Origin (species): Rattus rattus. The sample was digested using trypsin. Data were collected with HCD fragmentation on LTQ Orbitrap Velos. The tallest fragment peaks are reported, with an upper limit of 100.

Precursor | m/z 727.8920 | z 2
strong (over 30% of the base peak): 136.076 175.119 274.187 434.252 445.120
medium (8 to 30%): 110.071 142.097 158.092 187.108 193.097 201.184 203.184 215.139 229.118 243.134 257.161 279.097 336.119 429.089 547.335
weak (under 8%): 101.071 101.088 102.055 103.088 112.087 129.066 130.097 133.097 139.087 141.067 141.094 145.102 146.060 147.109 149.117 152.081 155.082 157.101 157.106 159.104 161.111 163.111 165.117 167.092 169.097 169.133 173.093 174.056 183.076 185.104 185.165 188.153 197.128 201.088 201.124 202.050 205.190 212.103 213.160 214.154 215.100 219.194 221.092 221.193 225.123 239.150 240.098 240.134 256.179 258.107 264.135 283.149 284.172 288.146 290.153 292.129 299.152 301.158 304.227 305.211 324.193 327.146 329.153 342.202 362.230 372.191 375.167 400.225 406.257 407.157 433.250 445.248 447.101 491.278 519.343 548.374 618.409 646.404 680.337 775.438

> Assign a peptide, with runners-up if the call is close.
* (+304.21)-ELVEAGYDVR: 0.99

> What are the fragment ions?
{"274.187": "y2", "175.119": "y1", "434.252": "b1", "136.076": "imm. Y", "158.092": "y1-NH3", "257.161": "y2-NH3", "187.108": "int(DV-CO)", "193.097": "int(GY-CO)", "547.335": "b2", "336.119": "int(GYD)", "279.097": "int(YD)", "229.118": "int(VE)", "221.092": "int(GY)", "112.087": "imm. R-NH3", "102.055": "imm. E", "185.165": "int(LV-CO)", "183.076": "int(EA-H2O)", "407.157": "int(AGYD)", "519.343": "a2", "406.257": "a1", "646.404": "b3", "201.124": "int(VE-CO)", "213.160": "int(LV)", "292.129": "int(AGY)", "129.066": "int(AG)", "157.106": "y1-H2O", "258.107": "int(EAG)", "372.191": "y3-NH3", "305.211": "cleaved tag", "173.093": "int(EA-CO)", "775.438": "b4", "342.202": "int(LVE)", "324.193": "int(LVE-H2O)", "201.088": "int(EA)", "680.337": "y6", "101.071": "int(AG-CO)", "256.179": "y2-H2O", "618.409": "a3", "215.100": "int(DV)", "240.098": "int(EAG-H2O)"}

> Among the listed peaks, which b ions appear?
b1, b2, b3 and b4.